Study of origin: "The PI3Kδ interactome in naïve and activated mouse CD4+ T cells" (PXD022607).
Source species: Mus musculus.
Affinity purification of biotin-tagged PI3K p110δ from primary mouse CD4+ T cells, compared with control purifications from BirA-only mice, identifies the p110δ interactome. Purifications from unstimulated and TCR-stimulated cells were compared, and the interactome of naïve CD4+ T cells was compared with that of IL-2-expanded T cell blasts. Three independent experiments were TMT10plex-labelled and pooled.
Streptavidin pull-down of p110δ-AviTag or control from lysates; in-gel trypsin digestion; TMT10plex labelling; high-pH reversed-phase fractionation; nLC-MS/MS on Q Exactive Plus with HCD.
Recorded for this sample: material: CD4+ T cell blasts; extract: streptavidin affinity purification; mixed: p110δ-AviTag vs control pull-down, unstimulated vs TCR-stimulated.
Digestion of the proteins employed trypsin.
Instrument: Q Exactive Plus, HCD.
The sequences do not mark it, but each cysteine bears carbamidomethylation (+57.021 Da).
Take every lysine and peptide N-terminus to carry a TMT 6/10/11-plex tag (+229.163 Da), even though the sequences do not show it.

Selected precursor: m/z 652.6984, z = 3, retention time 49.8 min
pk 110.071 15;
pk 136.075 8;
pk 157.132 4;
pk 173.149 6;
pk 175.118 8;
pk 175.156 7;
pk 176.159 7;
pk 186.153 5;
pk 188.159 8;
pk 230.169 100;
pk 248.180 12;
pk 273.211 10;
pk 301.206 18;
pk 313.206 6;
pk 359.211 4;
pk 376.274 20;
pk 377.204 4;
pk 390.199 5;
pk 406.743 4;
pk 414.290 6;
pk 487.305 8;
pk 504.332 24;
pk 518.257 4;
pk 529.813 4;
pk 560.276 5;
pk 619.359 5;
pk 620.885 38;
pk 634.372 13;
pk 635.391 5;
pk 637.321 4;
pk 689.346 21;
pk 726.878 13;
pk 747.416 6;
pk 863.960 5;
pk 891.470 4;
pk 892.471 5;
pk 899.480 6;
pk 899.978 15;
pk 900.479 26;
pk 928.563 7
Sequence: ALCDYKQDQK - 99%
Chemical formula: C77[13C]12H145N18[15N]3O25S; Error: -1.1 ppm; Share of listed intensity explained: 53%; Bonds covered: 7 of 9; Species: Mus musculus
Fragment matches:
pk 110.071 15 "n/a";
pk 136.075 8 "Imm-Y";
pk 157.132 4 "n/a";
pk 173.149 6 "n/a";
pk 175.118 8 "n/a";
pk 175.156 7 "n/a";
pk 176.159 7 "n/a";
pk 186.153 5 "n/a";
pk 188.159 8 "n/a";
pk 230.169 100 "tag ion";
pk 248.180 12 "n/a";
pk 273.211 10 "a1";
pk 301.206 18 "b1";
pk 313.206 6 "n/a";
pk 359.211 4 "n/a";
pk 376.274 20 "y1";
pk 377.204 4 "n/a";
pk 390.199 5 "n/a";
pk 406.743 4 "n/a";
pk 414.290 6 "b2";
pk 487.305 8 "y2-NH3";
pk 504.332 24 "y2";
pk 518.257 4 "n/a";
pk 529.813 4 "n/a";
pk 560.276 5 "n/a";
pk 619.359 5 "y3";
pk 620.885 38 "n/a";
pk 634.372 13 "y6++";
pk 635.391 5 "n/a";
pk 637.321 4 "n/a";
pk 689.346 21 "b4";
pk 726.878 13 "b8++";
pk 747.416 6 "y4";
pk 863.960 5 "n/a";
pk 891.470 4 "n/a";
pk 892.471 5 "n/a";
pk 899.480 6 "n/a";
pk 899.978 15 "n/a";
pk 900.479 26 "n/a";
pk 928.563 7 "n/a"